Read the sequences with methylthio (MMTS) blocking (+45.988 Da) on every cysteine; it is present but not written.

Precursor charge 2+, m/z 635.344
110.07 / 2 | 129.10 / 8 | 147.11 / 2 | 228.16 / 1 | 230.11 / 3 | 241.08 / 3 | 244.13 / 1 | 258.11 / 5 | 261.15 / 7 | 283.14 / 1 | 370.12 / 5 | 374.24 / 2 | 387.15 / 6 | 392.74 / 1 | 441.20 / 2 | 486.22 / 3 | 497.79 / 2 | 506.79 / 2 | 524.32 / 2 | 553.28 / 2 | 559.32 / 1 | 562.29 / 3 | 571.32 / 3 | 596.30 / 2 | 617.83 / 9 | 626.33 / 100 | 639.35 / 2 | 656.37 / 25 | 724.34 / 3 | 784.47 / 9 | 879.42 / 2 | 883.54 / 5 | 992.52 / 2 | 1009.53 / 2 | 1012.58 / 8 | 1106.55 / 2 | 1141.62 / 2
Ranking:
* QEEVKPGQINK, probability 99%
Share of listed intensity explained: 92%
Order taken from the database: G7-Q8
Annotation: y1 (147.11) | y2 (261.15) | y3 (374.24) | y5 (559.32) | y6 (656.37) | y7 (784.47) | y7++ (392.74) | y8 (883.54) | y9 (1012.58) | y9++ (506.79) | y10 (1141.62) | y10++ (571.32) | b2 (258.11) | b3 (387.15) | b4 (486.22) | b9 (1009.53) | b10++ (562.29) | y1-H2O (129.10) | y2-NH3 (244.13) | y6-NH3 (639.35) | y9-H2O++ (497.79) | b2-NH3 (241.08) | b3-NH3 (370.12) | b5-H2O (596.30) | b8-NH3 (879.42) | b9-NH3 (992.52) | b10-NH3 (1106.55) | b10-H2O++ (553.28) | a2 (230.11) | p-H2O++ (626.33) | int(PGQ) (283.14)

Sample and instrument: The digesting enzyme was trypsin. The instrument used was LTQ Orbitrap Elite.